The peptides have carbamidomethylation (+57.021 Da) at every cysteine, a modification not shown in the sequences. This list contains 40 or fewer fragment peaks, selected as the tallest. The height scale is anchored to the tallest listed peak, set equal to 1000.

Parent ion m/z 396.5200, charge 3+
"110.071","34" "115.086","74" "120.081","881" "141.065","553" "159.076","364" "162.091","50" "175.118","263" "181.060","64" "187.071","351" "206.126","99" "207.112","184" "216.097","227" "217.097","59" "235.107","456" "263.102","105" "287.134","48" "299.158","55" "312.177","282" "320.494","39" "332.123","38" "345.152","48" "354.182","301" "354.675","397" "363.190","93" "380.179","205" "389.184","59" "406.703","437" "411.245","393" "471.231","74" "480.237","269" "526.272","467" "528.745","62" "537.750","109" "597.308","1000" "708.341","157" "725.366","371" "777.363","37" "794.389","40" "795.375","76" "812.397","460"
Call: (+42.01)-ADFSQADVHR (0.99)
Modified residues: acetylation on the N-terminus
Elemental formula: C50H74N16O18
Calculated mass: 1186.5367 Da
Taxon: Homo sapiens
Neutral mass: 1186.538 Da
Order not shown by the fragments: none
Labelled peaks:
| m/z | ion |
|---|---|
| 110.07 | immonium H |
| 120.08 | immonium F |
| 159.08 | int(AD-CO) |
| 175.12 | y1 |
| 187.07 | int(AD) |
| 206.13 | y3^2 |
| 207.11 | int(FS-CO) |
| 216.10 | int(SQ) |
| 217.10 | int(FS-H2O) |
| 235.11 | int(FS) |
| 263.10 | int(DF) |
| 287.13 | int(SQA) |
| 299.16 | y5^2 |
| 312.18 | y2 |
| 320.49 | y8^3 |
| 354.18 | y6-H2O^2 |
| 354.68 | y6-NH3^2 |
| 363.19 | y6^2 |
| 406.70 | y7^2 |
| 411.25 | y3 |
| 471.23 | y8-H2O^2 |
| 480.24 | y8^2 |
| 526.27 | y4 |
| 528.75 | y9-H2O^2 |
| 537.75 | y9^2 |
| 597.31 | y5 |
| 708.34 | y6-NH3 |
| 725.37 | y6 |
| 794.39 | y7-H2O |
| 795.38 | y7-NH3 |
| 812.40 | y7 |

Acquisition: Sample organism: Homo sapiens. Proteolysis: trypsin. Acquired with HCD fragmentation.